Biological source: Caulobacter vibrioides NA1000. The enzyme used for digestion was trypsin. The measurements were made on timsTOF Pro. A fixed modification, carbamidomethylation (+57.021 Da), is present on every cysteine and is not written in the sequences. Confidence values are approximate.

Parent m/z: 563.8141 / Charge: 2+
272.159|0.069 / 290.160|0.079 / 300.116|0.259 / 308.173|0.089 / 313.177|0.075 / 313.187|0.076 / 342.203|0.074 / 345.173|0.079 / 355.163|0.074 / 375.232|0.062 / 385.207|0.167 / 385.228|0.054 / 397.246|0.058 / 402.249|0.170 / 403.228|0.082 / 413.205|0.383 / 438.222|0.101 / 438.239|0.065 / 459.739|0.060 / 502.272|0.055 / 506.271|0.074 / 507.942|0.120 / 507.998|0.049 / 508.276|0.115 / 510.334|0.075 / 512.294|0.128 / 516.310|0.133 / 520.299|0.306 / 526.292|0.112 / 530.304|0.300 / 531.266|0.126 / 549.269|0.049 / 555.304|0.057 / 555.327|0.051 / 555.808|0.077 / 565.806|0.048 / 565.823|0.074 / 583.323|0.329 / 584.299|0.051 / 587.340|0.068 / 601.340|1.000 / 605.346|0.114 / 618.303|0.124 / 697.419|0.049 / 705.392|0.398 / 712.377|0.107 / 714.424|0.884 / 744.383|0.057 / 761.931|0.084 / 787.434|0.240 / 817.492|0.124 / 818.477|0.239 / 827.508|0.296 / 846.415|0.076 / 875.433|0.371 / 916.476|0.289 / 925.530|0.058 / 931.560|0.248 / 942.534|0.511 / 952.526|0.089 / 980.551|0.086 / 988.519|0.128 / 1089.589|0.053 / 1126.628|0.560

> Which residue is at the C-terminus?
Arginine (R)

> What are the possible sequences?
SPDLIAQVQR
Probability: 99%

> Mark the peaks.
y5	601.340
y6	714.424
precursor	1126.628
y8	942.534
b4	413.205
y9(2+)	520.299
y4	530.304
y7	827.508
b3	300.116
y3	402.249
a4	385.207
b5-18	508.276
b5	526.292
b9	952.526
precursor-17(2+)+i	555.808
int(IAQ)	313.187
int(DLI)	342.203
precursor-17(2+)	555.304
Probably mixed in: AVHPTVVLYEAHSIR/3 at m/z 564.65, with b3 308.173, y3 375.232, b5 506.271, y4 512.294, y6 712.377, b8 817.492, y7 875.433, b9 980.551, y8 988.519